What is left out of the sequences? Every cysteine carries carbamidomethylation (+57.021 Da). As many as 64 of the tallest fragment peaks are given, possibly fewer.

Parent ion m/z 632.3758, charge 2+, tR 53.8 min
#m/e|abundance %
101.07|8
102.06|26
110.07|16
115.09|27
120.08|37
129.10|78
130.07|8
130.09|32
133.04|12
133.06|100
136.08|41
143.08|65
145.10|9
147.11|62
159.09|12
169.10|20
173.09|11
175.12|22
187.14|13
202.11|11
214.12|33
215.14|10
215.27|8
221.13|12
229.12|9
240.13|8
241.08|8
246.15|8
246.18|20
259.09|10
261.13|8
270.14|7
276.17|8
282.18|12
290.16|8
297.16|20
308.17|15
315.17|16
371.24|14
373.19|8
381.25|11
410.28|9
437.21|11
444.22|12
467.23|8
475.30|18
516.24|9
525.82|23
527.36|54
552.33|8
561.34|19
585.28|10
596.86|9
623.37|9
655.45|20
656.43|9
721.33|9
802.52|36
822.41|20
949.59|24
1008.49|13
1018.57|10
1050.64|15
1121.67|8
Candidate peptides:
* AAATFFKPALVK (confidence 99%)
Modifications: none
Theoretical neutral mass: 1262.7387 Da
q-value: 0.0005
Species: Ectocarpus siliculosus
Precursor neutral mass: 1262.737 Da
Termini: one end was not made by the enzyme
Order not fixed by the main ion series: P8-L10
Assignments: 147.11 [y1]; 246.18 [y2]; 527.36 [y5]; 655.45 [y6]; 802.52 [y7]; 949.59 [y8]; 475.30 [y8(2+)]; 1050.64 [y9]; 525.82 [y9(2+)]; 1121.67 [y10]; 561.34 [y10(2+)]; 596.86 [y11(2+)]; 143.08 [b2]; 214.12 [b3]; 315.17 [b4]; 1018.57 [b10]; 129.10 [y1-18]; 130.09 [y1-17]; 552.33 [y10-18(2+)]; 297.16 [b4-18]; 444.22 [b5-18]; 115.09 [a2]; 623.37 [parent-18(2+)]; 145.10 [int. AT-28]; 169.10 [int. PA]; 173.09 [int. AT]; 276.17 [int. FK]; 282.18 [int. PAL]; 381.25 [int. PALV]; 410.28 [int. KPAL]; 467.23 [int. ATFF]; 120.08 [Imm-F]

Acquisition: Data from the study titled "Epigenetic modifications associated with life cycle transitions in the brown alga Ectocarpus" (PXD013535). Sample source (organism): Ectocarpus siliculosus. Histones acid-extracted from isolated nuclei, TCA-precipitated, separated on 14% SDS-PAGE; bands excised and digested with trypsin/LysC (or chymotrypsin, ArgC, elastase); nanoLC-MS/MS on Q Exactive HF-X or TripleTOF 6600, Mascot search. Recorded for this sample: strain: Ec32; material: histones from isolated nuclei; extract: acid-extracted histones, SDS-PAGE gel band, protease digest. Enzyme used for proteolysis: trypsin. The instrument was Q Exactive HF-X, and the fragmentation method was HCD.